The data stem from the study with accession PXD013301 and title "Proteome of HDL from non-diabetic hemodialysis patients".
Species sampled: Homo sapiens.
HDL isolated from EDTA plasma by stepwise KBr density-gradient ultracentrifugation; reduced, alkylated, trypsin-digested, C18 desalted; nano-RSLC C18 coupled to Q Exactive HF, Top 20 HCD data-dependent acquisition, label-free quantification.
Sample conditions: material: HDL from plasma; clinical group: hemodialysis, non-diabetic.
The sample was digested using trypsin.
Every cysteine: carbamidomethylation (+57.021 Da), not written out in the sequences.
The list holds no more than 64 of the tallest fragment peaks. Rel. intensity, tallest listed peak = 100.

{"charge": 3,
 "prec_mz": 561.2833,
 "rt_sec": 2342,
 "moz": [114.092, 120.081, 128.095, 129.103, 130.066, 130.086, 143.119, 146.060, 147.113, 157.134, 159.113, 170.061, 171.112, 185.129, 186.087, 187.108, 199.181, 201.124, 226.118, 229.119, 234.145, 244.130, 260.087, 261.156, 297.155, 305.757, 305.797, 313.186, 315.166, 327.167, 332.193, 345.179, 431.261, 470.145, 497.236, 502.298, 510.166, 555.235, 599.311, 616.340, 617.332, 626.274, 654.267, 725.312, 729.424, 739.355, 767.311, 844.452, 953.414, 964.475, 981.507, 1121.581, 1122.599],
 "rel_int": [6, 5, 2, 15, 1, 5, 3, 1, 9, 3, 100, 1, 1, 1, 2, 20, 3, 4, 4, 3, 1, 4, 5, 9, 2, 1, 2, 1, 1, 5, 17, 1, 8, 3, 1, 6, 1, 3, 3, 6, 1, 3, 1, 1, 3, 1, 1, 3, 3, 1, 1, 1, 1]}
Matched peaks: 147.113 is y1, 261.156 is y2, 332.193 is y3, 431.261 is y4, 502.298 is y5, 616.340 is y6, 729.424 is y7, 844.452 is y8, 187.108 is b2, 470.145 is b5, 654.267 is b7, 953.414 is b10, 129.103 is y1-H2O, 130.086 is y1-NH3, 244.130 is y2-NH3, 315.166 is y3-NH3, 599.311 is y6-NH3, 159.113 is a2, 626.274 is a7, 143.119 is GI-CO internal, 157.134 is IA-CO internal, 171.112 is GI internal, 185.129 is IA internal, 186.087 is NA internal, 201.124 is LD-CO internal, 229.119 is LD internal, 313.186 is GIAA internal
Candidate: SVSDGIAALDLNAVANK with an aluminium ion in place of three protons (+23.958 Da) (unlocalised)
Confidence: strong
Taxon: Homo sapiens